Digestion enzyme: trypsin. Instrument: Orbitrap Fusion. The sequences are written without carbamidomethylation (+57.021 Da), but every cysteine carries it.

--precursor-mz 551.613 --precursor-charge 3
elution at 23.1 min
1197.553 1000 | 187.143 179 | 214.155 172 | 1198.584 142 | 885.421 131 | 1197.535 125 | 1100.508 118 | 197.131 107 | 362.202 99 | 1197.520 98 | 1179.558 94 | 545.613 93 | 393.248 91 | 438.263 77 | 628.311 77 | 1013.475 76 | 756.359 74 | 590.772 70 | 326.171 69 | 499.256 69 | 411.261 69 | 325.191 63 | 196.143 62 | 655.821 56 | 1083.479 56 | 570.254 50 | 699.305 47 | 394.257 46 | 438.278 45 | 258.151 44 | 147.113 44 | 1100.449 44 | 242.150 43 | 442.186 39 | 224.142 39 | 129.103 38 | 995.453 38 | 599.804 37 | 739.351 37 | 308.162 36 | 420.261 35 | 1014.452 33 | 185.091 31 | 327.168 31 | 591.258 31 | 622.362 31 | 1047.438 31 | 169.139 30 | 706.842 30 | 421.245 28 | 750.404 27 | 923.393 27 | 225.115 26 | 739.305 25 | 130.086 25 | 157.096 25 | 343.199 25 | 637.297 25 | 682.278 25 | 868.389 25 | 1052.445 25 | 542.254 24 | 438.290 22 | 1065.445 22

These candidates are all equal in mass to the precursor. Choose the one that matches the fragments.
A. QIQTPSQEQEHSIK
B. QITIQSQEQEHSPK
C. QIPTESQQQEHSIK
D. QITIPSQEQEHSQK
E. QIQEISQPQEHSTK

Candidate D. How many b and y ions does each candidate match? 2 for A, 5 for B, 3 for C, 12 for D and 3 for E.

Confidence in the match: high, 99%
Peak labels: 129.103 (y1-H2O+), 130.086 (y1-NH3+), 147.113 (y1+), 157.096 (internal-PS-CO), 185.091 (internal-PS), 214.155 (a2+), 224.142 (b2-H2O+), 242.150 (b2+), 325.191 (b3-H2O+), 326.171 (b3-NH3+), 343.199 (b3+), 362.202 (y3+), 438.278 (b4-H2O+), 499.256 (y4+), 545.613 (precursor-H2O+++), 570.254 (internal-PSQEQ), 590.772 (y10-NH3++), 622.362 (b6-H2O+), 628.311 (y5+), 655.821 (y11++), 739.351 (y6-NH3+), 750.404 (b7-H2O+), 756.359 (y6+), 868.389 (y7-NH3+), 885.421 (y7+), 995.453 (y8-H2O+), 1013.475 (y8+), 1083.479 (y9-NH3+), 1100.508 (y9+), 1179.558 (y10-H2O+), 1197.553 (y10+)